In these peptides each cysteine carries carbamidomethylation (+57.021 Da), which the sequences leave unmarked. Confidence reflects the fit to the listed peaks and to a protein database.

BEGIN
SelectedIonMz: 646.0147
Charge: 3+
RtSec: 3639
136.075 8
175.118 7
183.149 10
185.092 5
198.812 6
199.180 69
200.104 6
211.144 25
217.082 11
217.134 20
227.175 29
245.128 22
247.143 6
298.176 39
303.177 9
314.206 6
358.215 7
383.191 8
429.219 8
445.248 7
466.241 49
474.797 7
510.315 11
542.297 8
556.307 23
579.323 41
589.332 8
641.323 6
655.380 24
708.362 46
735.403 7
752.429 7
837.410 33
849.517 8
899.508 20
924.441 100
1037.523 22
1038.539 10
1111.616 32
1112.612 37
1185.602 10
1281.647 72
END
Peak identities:
- y1, 175.118
- y2, 303.177
- y3, 466.241
- y4, 579.323
- y5, 708.362
- y6, 837.410
- y7, 924.441
- y8, 1037.523
- y10, 1281.647
- y10^2+, 641.323
- b2, 227.175
- b3, 314.206
- b6, 655.380
- b7, 752.429
- b8, 899.508
- a2, 199.180
- int. PI-CO, 183.149
- int. SP, 185.092
- int. PI, 211.144
- int. SE, 217.082
- int. PF-CO, 217.134
- int. PF, 245.128
- int. ISP, 298.176
- imm Y, 136.075
Proposed peptide: LISPIMPFISEELYQR, very strong
Modified residues: none; Monoisotopic mass: 1935.0176 Da; Precursor error: +2.4 ppm; Intensity explained: 77%; Bond coverage: 12 of 15; Measured neutral mass: 1935.022 Da; Residues the ladder does not order: P4-M6

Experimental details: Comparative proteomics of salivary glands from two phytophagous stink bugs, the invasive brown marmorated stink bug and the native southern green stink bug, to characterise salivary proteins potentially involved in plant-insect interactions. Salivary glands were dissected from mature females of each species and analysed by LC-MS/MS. Experimental condition: material: salivary glands (mature females); extract: soluble protein, trypsin digest. The digestion used trypsin. Measurements were performed with Q Exactive Plus as the instrument.